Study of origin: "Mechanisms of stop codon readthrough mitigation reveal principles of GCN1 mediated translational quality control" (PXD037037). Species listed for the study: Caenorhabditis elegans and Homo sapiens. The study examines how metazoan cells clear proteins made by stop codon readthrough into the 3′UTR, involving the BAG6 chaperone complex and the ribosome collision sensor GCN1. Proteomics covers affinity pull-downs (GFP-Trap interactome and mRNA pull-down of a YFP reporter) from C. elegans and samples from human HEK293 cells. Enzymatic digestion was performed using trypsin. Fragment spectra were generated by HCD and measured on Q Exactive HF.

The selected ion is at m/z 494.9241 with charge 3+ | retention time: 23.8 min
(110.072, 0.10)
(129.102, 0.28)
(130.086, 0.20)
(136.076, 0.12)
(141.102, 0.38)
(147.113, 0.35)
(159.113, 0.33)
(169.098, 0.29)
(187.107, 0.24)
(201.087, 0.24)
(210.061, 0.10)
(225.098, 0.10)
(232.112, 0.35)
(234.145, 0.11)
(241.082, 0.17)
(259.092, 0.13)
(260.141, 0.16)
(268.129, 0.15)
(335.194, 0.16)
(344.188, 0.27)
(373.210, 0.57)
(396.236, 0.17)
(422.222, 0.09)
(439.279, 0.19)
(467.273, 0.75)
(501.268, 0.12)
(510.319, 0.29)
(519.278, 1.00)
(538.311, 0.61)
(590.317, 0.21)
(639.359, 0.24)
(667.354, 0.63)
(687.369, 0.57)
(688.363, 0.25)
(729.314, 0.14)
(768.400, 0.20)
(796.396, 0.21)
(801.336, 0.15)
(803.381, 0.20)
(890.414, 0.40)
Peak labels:
- 147.11: y1 +K
- 234.15: y2 +S
- 335.19: y3 +T
- 422.22: y4 +S
- 519.28: y5 +P
- 260.14: y5^2
- 590.32: y6 +A
- 687.37: y7 +P
- 344.19: y7^2
- 396.24: b4
- 467.27: b5 +A
- 538.31: b6 +A
- 667.35: b7 +E
- 796.40: b8 +E
- 129.10: y1-H2O
- 130.09: y1-NH3
- 501.27: y5-H2O
- 439.28: a5
- 510.32: a6
- 639.36: a7
- 768.40: a8
- 141.10: internal AP-CO
- 169.10: internal AP
- 201.09: internal AE
- 241.08: internal EE-H2O
- 259.09: internal EE
Best candidate: RAPAAAEEPAPSTSK, 0.99
Mods: none; Chemical formula: C62H103N19O23; Monoisotopic mass: 1481.7474 Da; Mass error: +2.1 ppm; Matched intensity: 72%; Bond coverage: 11 of 14; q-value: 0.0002; Source protein: Pyr_redox_2 domain-containing protein (wah-1, Q9U229); Protein positions: 191-205; Precursor neutral mass: 1481.750 Da; Residues the ladder does not order: R1-A4